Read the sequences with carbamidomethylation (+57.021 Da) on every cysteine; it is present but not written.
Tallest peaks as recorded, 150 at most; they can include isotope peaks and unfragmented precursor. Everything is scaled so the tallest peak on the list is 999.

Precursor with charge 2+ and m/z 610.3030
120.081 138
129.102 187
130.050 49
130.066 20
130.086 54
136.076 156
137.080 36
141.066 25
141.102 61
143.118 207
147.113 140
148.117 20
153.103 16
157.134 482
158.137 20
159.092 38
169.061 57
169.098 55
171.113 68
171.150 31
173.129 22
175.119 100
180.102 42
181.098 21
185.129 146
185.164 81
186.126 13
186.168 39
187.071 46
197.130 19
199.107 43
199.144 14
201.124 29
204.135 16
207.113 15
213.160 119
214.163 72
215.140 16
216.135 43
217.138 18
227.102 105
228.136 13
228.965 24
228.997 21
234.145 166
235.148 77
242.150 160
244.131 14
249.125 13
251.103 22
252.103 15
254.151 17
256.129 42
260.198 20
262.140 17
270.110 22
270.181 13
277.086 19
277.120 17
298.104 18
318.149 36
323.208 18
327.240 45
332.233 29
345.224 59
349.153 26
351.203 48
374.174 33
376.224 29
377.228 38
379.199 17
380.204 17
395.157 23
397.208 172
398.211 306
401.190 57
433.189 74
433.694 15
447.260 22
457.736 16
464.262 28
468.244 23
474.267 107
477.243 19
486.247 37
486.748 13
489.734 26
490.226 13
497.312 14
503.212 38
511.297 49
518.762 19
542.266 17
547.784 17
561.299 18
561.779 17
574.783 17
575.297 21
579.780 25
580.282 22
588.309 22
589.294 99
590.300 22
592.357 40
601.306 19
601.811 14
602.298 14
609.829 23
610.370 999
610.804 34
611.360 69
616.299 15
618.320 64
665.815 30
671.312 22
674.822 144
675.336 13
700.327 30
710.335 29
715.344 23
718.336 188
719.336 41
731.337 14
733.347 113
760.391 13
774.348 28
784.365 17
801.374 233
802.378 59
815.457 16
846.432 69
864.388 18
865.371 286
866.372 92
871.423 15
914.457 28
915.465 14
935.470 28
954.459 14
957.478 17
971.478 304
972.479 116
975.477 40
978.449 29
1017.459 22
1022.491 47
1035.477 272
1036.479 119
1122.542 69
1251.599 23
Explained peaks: y(1) (175.119); y(3) (345.224); y(4) (474.267); y(5) (589.294); y(6) (718.336); y(7) (865.371); y(7)^2+ (433.189); y(8) (978.449); y(8)^2+ (489.734); y(9) (1035.477); y(10)^2+ (574.783); b(2) (185.129); b(3) (242.150); y(6)-H2O (700.327); y(7)-CH4SO (801.374); y(7)-CH4SO^2+ (401.190); y(8)-CH4SO (914.457); y(8)-CH4SO^2+ (457.736); y(9)-CH4SO (971.478); y(9)-H2O (1017.459); a(2) (157.134); internal GIM(+15.99) (318.149); a(2) isotope (158.137); y(7)^2+ isotope (433.694); y(5) isotope (590.300); y(6) isotope (719.336); y(7)-CH4SO isotope (802.378); y(7) isotope (866.372); y(8)-CH4SO isotope (915.465); y(9)-CH4SO isotope (972.479); y(9) isotope (1036.479)
Hits:
- AIGIM(+15.99)EDEGLR (prob. 99%)
Modified residues: oxidation on M5
Precursor mass error: +0.0 ppm
Cleavages seen: 9 of 10
Observed mass: 1218.591 Da
Residues whose order the peaks leave open: G9-L10

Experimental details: Recorded for this sample: organism: Metallosphaera javensis and Candidatus Micrarchaeota ARM-1; material: whole cells; treatment: co-culture with symbiont ARM-1. Digestion protease: trypsin. Setup: Orbitrap Exploris 480, HCD.